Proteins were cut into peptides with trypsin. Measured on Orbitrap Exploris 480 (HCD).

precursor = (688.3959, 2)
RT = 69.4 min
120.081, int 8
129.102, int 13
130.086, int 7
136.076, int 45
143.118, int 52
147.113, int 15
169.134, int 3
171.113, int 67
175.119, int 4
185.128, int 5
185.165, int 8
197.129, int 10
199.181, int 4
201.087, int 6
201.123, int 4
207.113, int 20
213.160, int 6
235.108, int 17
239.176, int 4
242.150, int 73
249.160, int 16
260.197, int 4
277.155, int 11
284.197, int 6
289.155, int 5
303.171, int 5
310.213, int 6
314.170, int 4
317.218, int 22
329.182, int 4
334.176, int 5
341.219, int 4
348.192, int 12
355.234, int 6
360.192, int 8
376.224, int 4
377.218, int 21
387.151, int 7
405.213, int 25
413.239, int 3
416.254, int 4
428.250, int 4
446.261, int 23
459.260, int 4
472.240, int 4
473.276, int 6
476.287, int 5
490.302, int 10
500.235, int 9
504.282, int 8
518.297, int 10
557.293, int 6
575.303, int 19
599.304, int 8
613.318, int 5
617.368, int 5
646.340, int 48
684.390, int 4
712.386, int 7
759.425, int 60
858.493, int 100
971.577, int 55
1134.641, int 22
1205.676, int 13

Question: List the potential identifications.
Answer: GLAYIVLAEEGIK - near certain

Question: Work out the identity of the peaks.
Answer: 129.102 = y1-H2O, 130.086 = y1-NH3, 136.076 = immonium Y, 143.118 = a2, 147.113 = y1, 171.113 = b2, 185.128 = int. LA, 185.165 = int. IV-CO, 201.087 = int. AE, 207.113 = int. AY-CO, 213.160 = int. IV, 235.108 = int. AY, 242.150 = b3, 249.160 = int. YI-CO, 260.197 = y2, 277.155 = int. YI, 284.197 = int. VLA, 314.170 = int. LAE, 317.218 = y3, 348.192 = int. LAY, 376.224 = int. YIV, 377.218 = a4, 387.151 = int. AEEG, 405.213 = b4, 413.239 = int. VLAE, 428.250 = y4-H2O, 446.261 = y4, 490.302 = a5, 518.297 = b5, 557.293 = y5-H2O, 575.303 = y5, 617.368 = b6, 646.340 = y6, 759.425 = y7, 858.493 = y8, 971.577 = y9, 1134.641 = y10, 1205.676 = y11

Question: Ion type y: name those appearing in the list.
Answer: y1, y2, y3, y4, y5, y6, y7, y8, y9, y10 and y11.

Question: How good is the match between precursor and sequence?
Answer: The error is +1.0 ppm, given a calculated m/z of 688.3952.

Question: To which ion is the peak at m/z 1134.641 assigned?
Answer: The signal at m/z 1134.641 is annotated y10: the last 10 residues (YIVLAEEGIK), charge 1+.

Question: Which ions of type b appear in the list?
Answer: b2, b3, b4, b5 and b6.